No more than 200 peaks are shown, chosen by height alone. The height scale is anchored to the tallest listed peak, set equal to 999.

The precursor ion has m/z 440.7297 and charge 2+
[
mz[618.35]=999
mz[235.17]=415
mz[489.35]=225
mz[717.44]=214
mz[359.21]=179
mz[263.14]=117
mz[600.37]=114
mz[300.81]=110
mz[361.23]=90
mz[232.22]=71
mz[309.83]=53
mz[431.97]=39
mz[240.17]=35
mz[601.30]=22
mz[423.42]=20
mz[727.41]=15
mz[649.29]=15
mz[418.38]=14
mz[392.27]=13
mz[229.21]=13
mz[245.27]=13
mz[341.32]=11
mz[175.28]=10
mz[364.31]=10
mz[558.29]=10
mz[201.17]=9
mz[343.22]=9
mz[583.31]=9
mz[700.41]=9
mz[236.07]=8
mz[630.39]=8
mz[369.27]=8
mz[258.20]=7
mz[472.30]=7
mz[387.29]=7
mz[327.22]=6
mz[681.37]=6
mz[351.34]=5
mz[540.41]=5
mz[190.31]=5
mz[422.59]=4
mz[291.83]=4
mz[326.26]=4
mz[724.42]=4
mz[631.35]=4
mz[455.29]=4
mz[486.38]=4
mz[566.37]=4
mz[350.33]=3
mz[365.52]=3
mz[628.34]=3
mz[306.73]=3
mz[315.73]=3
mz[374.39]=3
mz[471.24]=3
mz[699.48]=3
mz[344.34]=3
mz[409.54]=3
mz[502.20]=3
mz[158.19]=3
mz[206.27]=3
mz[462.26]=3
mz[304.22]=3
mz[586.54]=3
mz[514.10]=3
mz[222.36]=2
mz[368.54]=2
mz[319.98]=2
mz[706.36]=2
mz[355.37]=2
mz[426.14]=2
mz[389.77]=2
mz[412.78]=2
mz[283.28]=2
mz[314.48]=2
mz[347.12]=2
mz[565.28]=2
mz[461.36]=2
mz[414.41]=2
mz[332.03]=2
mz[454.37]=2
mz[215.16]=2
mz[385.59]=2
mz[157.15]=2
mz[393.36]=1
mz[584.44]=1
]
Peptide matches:
* YVEKEGR, probability 99%
Mods: none; Chemical formula: C38H61N11O13; Error: -0.2 ppm; Cleavages seen: 5 of 6; Source protein: Four and a half LIM domains protein 1 (FHL1, A0A6J0V5X6); Taxon: Pogona vitticeps
Matched peaks: 232.22 = y2; 361.23 = y3; 489.35 = y4; 618.35 = y5; 309.83 = y5^2; 717.44 = y6; 359.21 = y6^2; 263.14 = b2; 600.37 = y5-18; 300.81 = y5-18^2; 235.17 = a2; 431.97 = p-18^2

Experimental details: Organism of origin: Pogona vitticeps. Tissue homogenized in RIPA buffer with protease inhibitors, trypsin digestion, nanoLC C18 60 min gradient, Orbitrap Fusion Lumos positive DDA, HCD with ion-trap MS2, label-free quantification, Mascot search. The enzyme used for digestion was trypsin. Acquisition instrument: Orbitrap Fusion Lumos. Fragment tolerance: 0.5 m/z.